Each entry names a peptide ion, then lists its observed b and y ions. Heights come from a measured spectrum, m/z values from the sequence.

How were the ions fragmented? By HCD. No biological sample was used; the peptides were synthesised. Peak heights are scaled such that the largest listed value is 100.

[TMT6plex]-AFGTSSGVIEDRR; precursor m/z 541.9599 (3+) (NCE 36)
166.114(100) y2++
175.119(24) y1
223.627(16) y3++
288.148(2) y4++
301.207(9) b1
331.220(13) y2
344.690(8) y5++
394.225(3) y6++
422.735(4) y7++
446.247(3) y3
448.276(7) b2
466.251(3) y8++
505.297(12) b3
509.767(3) y9++
560.291(2) y10++
575.290(5) y4
588.802(5) y11++
606.345(13) b4
662.336(11) y12++
688.374(6) y5
693.377(10) b5
725.380(10) b12++
780.409(6) b6
837.430(34) b7
844.464(2) y7
931.496(1) y8
936.499(15) b8
1049.583(3) b9
1178.625(4) b10
1293.652(20) b11

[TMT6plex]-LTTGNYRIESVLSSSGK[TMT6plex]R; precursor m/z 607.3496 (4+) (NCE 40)
175.119(100) y1
343.254(13) b1
425.751(4) y6++
444.302(8) b2
482.293(11) y7++
518.293(7) b7++
531.827(6) y8++
545.350(6) b3
574.835(4) b8++
575.343(14) y9++
602.371(11) b4
639.356(13) b9++
639.864(23) y10++
682.872(14) b10++
695.381(9) y17+++
696.406(17) y11++
716.414(21) b5
732.406(13) b11++
751.427(16) b17+++
788.948(5) b12++
832.464(6) b13++
850.494(5) y6
879.477(5) b6
963.578(4) y7

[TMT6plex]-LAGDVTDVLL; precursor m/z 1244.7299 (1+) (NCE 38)
343.254(38) b1
414.291(21) b2
471.313(9) b3
586.340(100) b4
685.408(16) b5
786.456(8) b6
901.483(78) b7
1000.551(10) b8
1113.635(3) b9

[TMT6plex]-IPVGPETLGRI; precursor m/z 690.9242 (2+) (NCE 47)
132.102(3) y1
288.203(4) y2
343.254(100) b1
345.224(15) y3
393.229(2) y7++
440.307(8) b2
458.309(9) y4
539.375(15) b3
559.356(19) y5
596.397(27) b4
688.399(1) y6
785.452(7) y7
822.492(7) b6
842.473(18) y8
923.540(3) b7
941.541(7) y9
1038.594(51) y10

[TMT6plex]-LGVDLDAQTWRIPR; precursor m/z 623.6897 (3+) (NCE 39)
175.119(18) y1
271.182(1) y4++
272.172(19) y2
343.254(13) b1
385.256(8) y3
400.276(9) b2
414.746(2) y6++
478.775(2) y7++
499.344(12) b3
514.293(100) y8++
571.807(2) y9++
614.371(47) b4
628.349(30) y10++
685.862(1) y11++
727.455(7) b5
735.397(1) y12++
742.907(7) b11++
763.907(9) y13++
799.449(1) b12++
828.484(2) y6
842.482(29) b6
847.975(3) b13++
913.519(4) b7
1027.580(1) y8
1041.578(2) b8
1142.625(1) b9

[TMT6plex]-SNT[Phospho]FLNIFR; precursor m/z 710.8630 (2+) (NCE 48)
175.119(100) y1
317.202(19) b1
322.187(23) y2
431.245(38) b2
435.271(12) y3
549.314(12) y4
612.259(1) b3
809.467(13) y6
872.412(1) b5

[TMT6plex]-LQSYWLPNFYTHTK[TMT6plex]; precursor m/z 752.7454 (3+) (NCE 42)
307.695(17) y3++
343.254(35) b1
358.219(6) y4++
376.276(65) y1
439.750(2) y5++
471.313(39) b2
477.323(100) y2
513.284(2) y6++
558.345(62) b3
614.382(34) y3
618.832(2) y8++
715.430(25) y4
721.408(90) b4
878.493(9) y5
907.488(48) b5
1020.572(23) b6
1025.562(3) y6
1139.605(2) y7
1231.667(2) b8
1236.657(4) y8

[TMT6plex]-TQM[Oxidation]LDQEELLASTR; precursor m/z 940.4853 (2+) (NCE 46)
175.119(100) y1
276.167(23) y2
331.218(91) b1
363.199(20) y3
434.236(24) y4
459.276(90) b2
547.320(14) y5
606.312(14) b3
660.404(29) y6
719.396(5) b4
789.446(17) y7
834.423(7) b5
918.489(4) y8
962.481(2) b6
1046.548(23) y9
1091.524(1) b7
1161.575(4) y10
1220.567(1) b8
1274.659(3) y11

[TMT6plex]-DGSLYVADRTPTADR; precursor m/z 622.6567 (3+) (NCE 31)
175.119(100) y1
345.197(12) b1
408.720(59) y7++
559.283(18) y5
602.335(29) b4
603.819(24) b9++
654.343(12) b10++
660.331(18) y6
761.386(12) y14++
765.398(24) b5
788.912(6) b13++
846.426(88) b14++
864.466(6) b6
1050.531(12) b8

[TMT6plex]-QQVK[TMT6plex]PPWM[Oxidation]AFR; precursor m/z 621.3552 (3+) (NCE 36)
120.081(9) F immonium
175.119(31) y1
322.187(3) y2
358.229(18) b1
393.224(5) y3
460.726(1) y7++
471.810(100) b4++
486.287(18) b2
520.337(9) b5++
585.356(18) b3
661.903(20) b7++
735.421(9) b8++
752.918(4) y10++
770.939(5) b9++
844.473(5) b10++
920.445(14) y7
942.614(10) b4
1277.703(1) y8

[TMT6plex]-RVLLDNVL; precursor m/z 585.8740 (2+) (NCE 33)
132.102(10) y1
231.170(12) y2
345.213(1) y3
356.258(5) b4++
386.271(4) b1
413.771(100) b5++
470.793(50) b6++
485.340(2) b2
520.327(19) b7++
598.424(3) b3
711.508(2) b4
826.535(7) b5
940.578(12) b6